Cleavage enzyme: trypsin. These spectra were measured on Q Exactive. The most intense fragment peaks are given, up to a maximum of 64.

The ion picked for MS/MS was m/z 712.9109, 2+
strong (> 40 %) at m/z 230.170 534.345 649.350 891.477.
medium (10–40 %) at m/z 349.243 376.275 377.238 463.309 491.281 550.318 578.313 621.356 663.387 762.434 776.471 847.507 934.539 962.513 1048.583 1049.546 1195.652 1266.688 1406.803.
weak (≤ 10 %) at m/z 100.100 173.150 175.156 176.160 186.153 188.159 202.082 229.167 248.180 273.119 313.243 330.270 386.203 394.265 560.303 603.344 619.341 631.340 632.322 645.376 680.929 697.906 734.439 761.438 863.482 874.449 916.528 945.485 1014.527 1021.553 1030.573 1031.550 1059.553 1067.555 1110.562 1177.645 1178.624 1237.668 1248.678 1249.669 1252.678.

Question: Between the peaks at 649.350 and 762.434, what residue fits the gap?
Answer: Measured gap 113.084 versus residue mass 113.084: a match to leucine or isoleucine (L/I).

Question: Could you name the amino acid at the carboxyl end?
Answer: Lysine, i.e. K.

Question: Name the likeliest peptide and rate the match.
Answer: (tmt)-FNSAIEASK(tmt)
Estimated confidence: 99%

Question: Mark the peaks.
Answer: 376.275 -> y_1 | 463.309 -> y_2 | 534.345 -> y_3 | 663.387 -> y_4 | 776.471 -> y_5 | 847.507 -> y_6 | 934.539 -> y_7 | 1048.583 -> y_8 | 377.238 -> b_1 | 491.281 -> b_2 | 578.313 -> b_3 | 649.350 -> b_4 | 762.434 -> b_5 | 891.477 -> b_6 | 962.513 -> b_7 | 1049.546 -> b_8 | 645.376 -> y_4-18 | 916.528 -> y_7-18 | 1030.573 -> y_8-18 | 560.303 -> b_3-18 | 631.340 -> b_4-18 | 632.322 -> b_4-17 | 874.449 -> b_6-17 | 945.485 -> b_7-17 | 349.243 -> a_1 | 550.318 -> a_3 | 621.356 -> a_4 | 734.439 -> a_5 | 863.482 -> a_6 | 1021.553 -> a_8 | 202.082 -> int NS | 273.119 -> int NSA | 386.203 -> int NSAI | 230.170 -> tag ion

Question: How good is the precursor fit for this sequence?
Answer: From the calculated m/z, 712.9111, an error of -0.3 ppm follows.